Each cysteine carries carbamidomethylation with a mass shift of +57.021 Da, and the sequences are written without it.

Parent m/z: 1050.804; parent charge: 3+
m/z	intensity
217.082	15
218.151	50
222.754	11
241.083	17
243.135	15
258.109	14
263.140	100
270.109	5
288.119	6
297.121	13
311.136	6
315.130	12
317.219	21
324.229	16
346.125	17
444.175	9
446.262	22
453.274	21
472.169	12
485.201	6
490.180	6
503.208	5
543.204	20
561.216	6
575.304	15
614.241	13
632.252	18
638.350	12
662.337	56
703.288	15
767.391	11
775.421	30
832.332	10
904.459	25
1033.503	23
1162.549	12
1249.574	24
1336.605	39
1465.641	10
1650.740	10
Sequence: AESSDAAAESEPLLEGQESSEEELSEEVAK [very high]
Formula: C128H204N32O60
Calculated mass: 3149.3896 Da
Share of listed intensity explained: 79%
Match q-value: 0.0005
Protein match: 26S proteasome regulatory subunit RPN2 (SMACR_08623, A0A8S8ZDR2)
Neutral mass: 3149.390 Da
Residues whose order the peaks leave open: A1-S3, S4-D5, S10-E15, G16-Q17, A29-K30
Matched peaks:
217.082	15	ES internal
218.151	50	y2
222.754	11	unknown
241.083	17	unknown
243.135	15	LE internal
258.109	14	QE internal
263.140	100	unknown
270.109	5	b3-H2O
288.119	6	b3
297.121	13	EGQ-H2O internal
311.136	6	unknown
315.130	12	EGQ internal
317.219	21	y3
324.229	16	PLL internal
346.125	17	ESE internal
444.175	9	EGQE internal
446.262	22	y4
453.274	21	EPLL internal
472.169	12	b5-H2O
485.201	6	unknown
490.180	6	b5
503.208	5	unknown
543.204	20	b6-H2O
561.216	6	b6
575.304	15	y5
614.241	13	b7-H2O
632.252	18	b7
638.350	12	PLLEGQ internal
662.337	56	y6
703.288	15	b8
767.391	11	unknown
775.421	30	y7
832.332	10	b9
904.459	25	y8
1033.503	23	y9
1162.549	12	y10
1249.574	24	y11
1336.605	39	y12
1465.641	10	y13
1650.740	10	y15

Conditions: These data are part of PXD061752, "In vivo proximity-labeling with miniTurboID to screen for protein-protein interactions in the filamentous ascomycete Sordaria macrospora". Sample origin: Sordaria macrospora. The proteins were cleaved with trypsin. Measurements were performed with Q Exactive HF as the instrument. Peaks come from MaxQuant's processed lists, in which most multiply charged fragments are given as 1+.